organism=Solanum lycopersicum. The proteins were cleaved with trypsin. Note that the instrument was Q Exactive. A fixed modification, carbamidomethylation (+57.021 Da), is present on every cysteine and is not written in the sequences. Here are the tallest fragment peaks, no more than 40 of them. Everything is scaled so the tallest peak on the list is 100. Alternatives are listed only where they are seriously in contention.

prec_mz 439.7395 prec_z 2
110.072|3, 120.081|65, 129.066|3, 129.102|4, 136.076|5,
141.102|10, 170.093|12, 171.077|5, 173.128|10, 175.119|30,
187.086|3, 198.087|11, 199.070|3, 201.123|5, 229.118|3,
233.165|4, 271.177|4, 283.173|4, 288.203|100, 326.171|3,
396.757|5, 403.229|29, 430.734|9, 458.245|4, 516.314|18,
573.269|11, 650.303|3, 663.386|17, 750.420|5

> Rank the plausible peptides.
QSFLDLR - 0.99

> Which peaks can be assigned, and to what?
120.08 is immonium F | 175.12 is y1 | 198.09 is b2-H2O | 199.07 is b2-NH3 | 201.12 is internal LD-CO | 229.12 is internal LD | 271.18 is y2-NH3 | 288.20 is y2 | 403.23 is y3 | 430.73 is prec-H2O 2+ | 458.25 is b4-H2O | 516.31 is y4 | 573.27 is b5-H2O | 663.39 is y5 | 750.42 is y6

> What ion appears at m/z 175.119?
The peak at m/z 175.119 is the ion y1, which here means the last residue (R), charge 1+.

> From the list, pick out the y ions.
y1, y2, y3, y4, y5 and y6.